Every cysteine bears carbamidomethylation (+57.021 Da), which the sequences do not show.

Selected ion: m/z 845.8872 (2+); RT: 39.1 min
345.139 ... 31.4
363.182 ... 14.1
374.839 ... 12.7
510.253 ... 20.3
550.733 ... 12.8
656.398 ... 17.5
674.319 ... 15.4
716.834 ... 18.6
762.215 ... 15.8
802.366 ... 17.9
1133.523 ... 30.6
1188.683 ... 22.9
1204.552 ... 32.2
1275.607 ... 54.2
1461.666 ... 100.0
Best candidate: TQDAAAW(diox)LEYFESK
Estimated probability: 90%
Chemical formula: C76H107N17O27
Precursor error: +4.5 ppm
Explained intensity: 72%
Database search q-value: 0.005
Precursor neutral mass: 1689.760 Da
Order not shown by the fragments: T1-Q2, W7-L8, E9-Y10, E12-K14
Peaks accounted for: 363.182 [y3] | 510.253 [y4] | 802.366 [y6] | 1133.523 [y8] | 1204.552 [y9] | 1275.607 [y10] | 1461.666 [y12] | 345.139 [b3]

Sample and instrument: Source species: Arabidopsis thaliana. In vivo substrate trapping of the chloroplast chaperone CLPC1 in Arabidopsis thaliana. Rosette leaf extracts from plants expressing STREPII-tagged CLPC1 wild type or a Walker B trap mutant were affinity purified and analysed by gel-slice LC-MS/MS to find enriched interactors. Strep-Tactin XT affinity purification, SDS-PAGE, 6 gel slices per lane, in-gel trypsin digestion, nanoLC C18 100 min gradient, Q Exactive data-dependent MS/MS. Sample conditions: material: rosette leaf, StrepTactin affinity eluate. Enzyme: trypsin. Analysis was carried out on Q Exactive.